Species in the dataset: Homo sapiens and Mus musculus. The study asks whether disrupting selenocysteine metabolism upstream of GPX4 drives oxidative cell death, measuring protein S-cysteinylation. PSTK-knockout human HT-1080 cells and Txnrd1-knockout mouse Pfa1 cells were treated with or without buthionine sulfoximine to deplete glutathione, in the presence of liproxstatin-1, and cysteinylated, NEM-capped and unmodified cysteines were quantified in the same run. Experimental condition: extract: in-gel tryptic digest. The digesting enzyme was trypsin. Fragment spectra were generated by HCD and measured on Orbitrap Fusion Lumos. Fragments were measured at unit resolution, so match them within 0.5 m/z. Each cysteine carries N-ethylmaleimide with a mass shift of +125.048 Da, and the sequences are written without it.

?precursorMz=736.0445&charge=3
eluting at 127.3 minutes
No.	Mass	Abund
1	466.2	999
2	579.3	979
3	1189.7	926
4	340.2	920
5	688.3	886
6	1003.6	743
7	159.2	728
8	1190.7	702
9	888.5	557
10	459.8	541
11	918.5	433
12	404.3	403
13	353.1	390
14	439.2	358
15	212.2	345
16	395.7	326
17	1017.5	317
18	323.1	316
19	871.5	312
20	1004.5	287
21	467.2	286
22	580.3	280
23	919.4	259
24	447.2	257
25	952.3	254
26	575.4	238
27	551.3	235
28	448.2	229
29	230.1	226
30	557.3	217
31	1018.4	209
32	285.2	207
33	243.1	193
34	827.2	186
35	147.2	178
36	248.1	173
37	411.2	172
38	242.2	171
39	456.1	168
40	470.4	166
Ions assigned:
147.2	y1
159.2	imm. W
230.1	y2-H2O
248.1	y2
353.1	b2
447.2	y4
466.2	b3
467.2	b3 iso1
551.3	a4
557.3	y5-H2O
575.4	y5
579.3	b4
580.3	b4 iso1
688.3	y6
871.5	y15 2+ or b14-H2O 2+
888.5	y8
918.5	b7
919.4	b7 iso1
1003.6	y9
1004.5	y9 iso1
1017.5	b8
1018.4	b8 iso1
1189.7	y10
1190.7	y10 iso1
First choice: (ac)-YM(ox)LLPNQVWDSIIQQATK
Match confidence: fairly confident, 85%
Monoisotopic mass: 2205.1140 Da | Intensity explained: 69% | Backbone bonds with an ion: 12 of 17 | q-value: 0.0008 | Observed mass: 2205.112 Da | Stretches of unproven order: Y1-M2, P5-Q7, S11-I12, Q15-A16